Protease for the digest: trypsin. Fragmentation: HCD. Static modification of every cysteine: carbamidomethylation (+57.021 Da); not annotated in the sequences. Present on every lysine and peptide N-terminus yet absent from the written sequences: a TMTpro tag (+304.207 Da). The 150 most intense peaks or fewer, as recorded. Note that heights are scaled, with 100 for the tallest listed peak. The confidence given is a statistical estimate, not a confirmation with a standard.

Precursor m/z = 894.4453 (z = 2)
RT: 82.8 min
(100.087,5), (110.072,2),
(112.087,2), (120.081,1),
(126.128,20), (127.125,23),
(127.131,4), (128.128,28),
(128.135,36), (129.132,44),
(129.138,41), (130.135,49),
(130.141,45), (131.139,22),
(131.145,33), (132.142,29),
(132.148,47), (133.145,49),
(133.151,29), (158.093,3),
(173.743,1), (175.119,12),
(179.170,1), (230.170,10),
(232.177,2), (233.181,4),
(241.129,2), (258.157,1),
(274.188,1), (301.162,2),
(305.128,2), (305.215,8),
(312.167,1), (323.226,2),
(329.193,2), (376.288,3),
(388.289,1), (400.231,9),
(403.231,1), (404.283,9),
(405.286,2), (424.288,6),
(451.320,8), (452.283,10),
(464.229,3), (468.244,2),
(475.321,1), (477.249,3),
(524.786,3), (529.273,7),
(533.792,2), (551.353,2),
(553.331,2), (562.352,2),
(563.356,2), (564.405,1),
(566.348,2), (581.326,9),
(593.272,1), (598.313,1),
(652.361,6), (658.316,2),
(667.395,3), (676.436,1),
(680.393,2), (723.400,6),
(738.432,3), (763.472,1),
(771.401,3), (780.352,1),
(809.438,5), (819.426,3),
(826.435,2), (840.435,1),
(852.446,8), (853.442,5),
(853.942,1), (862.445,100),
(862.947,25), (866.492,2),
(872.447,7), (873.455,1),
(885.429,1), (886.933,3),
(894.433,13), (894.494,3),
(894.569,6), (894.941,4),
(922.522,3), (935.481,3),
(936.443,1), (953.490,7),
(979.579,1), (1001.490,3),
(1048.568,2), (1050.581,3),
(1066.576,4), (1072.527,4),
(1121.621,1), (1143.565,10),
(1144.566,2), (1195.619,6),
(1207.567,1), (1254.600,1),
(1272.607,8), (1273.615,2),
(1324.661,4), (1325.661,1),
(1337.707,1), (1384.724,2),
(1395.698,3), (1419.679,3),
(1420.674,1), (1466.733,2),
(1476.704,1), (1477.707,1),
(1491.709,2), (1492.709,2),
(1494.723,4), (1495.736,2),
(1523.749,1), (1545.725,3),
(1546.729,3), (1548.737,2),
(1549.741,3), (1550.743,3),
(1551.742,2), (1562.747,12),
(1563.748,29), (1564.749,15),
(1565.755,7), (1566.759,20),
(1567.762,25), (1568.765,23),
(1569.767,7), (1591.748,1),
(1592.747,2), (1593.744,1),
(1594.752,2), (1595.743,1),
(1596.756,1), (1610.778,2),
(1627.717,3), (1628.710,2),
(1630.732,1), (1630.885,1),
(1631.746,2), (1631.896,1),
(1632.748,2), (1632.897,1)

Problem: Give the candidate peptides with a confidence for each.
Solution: FEAAETLEEAAM(ox)R
Estimated confidence: 0.99
Other contenders: none

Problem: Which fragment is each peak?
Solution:
- y1, 175.119
- y4, 464.229
- y5, 593.272
- y8, 936.443
- y11, 1207.567
- b1, 452.283
- b2, 581.326
- b3, 652.361
- b4, 723.400
- b5, 852.446
- b6, 953.490
- b7, 1066.576
- b8, 1195.619
- b9, 1324.661
- b10, 1395.698
- b11, 1466.733
- y1-NH3, 158.093
- y2-CH4SO, 258.157
- y2-NH3, 305.128
- y3-CH4SO, 329.193
- y4-CH4SO, 400.231
- y5-CH4SO, 529.273
- y6-CH4SO, 658.316
- y7-CH4SO, 771.401
- y8-CH4SO, 872.447
- y9-CH4SO, 1001.490
- y10-CH4SO, 1072.527
- y11-CH4SO, 1143.565
- y12-CH4SO, 1272.607
- b6-H2O, 935.481
- b7-H2O, 1048.568
- a1, 424.288
- a2, 553.331
- prec-CH4SO++, 862.445
- immonium R-NH3, 112.087
- immonium F, 120.081
- cleaved tag, 305.215
- tag reporter, 126.128
- tag reporter, 127.125
- tag reporter, 127.131
- tag reporter, 128.128
- tag reporter, 128.135
- tag reporter, 129.132
- tag reporter, 129.138
- tag reporter, 130.135
- tag reporter, 130.141
- tag reporter, 131.139
- tag reporter, 131.145
- tag reporter, 132.142
- tag reporter, 132.148
- tag reporter, 133.145
- tag reporter, 133.151
- b5 13C, 853.442
- prec-CH4SO++ 13C, 862.947
- y8-CH4SO 13C, 873.455
- y11-CH4SO 13C, 1144.566
- y12-CH4SO 13C, 1273.615
- b9 13C, 1325.661

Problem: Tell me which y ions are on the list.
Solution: y1, y4, y5, y8 and y11.

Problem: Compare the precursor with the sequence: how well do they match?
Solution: Compared with the calculated m/z (894.4439), the error amounts to +1.6 ppm.

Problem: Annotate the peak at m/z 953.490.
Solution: What appears at m/z 953.490 is b6, namely the first 6 residues (FEAAET), charge 1+.

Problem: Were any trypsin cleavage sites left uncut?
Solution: Count: 0.